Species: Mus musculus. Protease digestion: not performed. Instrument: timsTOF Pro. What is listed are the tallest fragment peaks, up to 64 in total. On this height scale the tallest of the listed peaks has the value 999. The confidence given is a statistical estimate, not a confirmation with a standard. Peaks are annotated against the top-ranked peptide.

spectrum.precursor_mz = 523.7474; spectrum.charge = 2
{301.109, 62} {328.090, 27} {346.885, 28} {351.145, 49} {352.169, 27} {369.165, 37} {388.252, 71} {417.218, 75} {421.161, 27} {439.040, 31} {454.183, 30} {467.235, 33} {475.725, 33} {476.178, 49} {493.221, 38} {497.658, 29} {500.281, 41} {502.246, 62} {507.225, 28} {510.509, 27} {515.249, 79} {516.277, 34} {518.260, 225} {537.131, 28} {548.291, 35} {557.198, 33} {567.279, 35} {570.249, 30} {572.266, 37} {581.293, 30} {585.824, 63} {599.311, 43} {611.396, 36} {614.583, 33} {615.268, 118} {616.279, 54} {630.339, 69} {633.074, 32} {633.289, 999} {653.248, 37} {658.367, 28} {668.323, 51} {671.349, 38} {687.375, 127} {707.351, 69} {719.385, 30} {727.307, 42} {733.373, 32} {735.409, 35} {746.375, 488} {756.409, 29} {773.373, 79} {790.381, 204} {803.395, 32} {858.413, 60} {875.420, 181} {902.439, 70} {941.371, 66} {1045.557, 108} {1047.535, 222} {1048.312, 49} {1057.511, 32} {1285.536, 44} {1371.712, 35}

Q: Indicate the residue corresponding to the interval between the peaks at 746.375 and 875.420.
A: The two peaks differ by 129.045; this matches glutamate (E), residue mass 129.043.

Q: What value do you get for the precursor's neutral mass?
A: 1045.480 Da, obtained as 2 × (m/z − 1.00728).

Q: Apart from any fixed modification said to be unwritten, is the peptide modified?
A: No, none.

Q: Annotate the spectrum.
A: 417.218: y3 | 518.260: y4 | 633.289: y5 | 746.375: y6 | 875.420: y7 | 301.109: b3 | 615.268: y5-18 | 616.279: y5-17

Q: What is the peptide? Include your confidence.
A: GNEIDTQNR - confident

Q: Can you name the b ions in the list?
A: b3.

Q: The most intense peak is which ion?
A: At m/z 633.289 the ion is y5, which denotes the last 5 residues (DTQNR), charge 1+.

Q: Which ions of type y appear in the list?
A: y3, y4, y5, y6 and y7.